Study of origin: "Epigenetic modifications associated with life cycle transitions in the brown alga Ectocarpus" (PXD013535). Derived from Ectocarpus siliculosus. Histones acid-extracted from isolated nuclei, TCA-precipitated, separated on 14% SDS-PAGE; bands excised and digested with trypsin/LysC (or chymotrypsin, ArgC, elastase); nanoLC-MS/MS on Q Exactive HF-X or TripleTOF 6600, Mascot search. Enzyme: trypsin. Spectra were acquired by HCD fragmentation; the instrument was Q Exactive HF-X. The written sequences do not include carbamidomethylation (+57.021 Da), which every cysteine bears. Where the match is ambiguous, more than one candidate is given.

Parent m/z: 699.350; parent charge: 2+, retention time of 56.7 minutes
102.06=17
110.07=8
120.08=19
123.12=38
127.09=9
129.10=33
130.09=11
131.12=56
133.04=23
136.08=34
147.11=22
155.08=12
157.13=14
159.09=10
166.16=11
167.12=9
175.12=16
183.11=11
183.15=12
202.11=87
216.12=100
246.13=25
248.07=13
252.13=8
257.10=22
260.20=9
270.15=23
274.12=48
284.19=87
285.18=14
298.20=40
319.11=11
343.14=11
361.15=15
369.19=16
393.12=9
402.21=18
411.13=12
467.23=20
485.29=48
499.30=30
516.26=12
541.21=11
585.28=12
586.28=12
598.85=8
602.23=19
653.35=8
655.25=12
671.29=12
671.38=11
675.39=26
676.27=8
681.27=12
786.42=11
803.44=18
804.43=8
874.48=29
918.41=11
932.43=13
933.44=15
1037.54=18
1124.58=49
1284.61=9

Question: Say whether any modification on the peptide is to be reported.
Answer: The answer is no.

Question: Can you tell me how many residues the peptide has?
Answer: It has 12 residues.

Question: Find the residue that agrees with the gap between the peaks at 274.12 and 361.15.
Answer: The gap is 87.03, which matches serine (S), residue mass 87.03.

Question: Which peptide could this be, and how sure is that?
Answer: {"ICSYAQGMNLIK": 0.99}

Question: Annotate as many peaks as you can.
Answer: 147.11 is y1 | 260.20 is y2 | 675.39 is y6 | 803.44 is y7 | 874.48 is y8 | 1037.54 is y9 | 1124.58 is y10 | 1284.61 is y11 | 274.12 is b2 | 361.15 is b3 | 129.10 is y1-H2O | 130.09 is y1-NH3 | 786.42 is y7-NH3 | 343.14 is b3-H2O | 246.13 is a2 | 393.12 is internal CSY-H2O | 411.13 is internal CSY | 133.04 is C(cam) immonium | 136.08 is Y immonium

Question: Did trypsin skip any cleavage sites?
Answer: None.

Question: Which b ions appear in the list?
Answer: b2 and b3.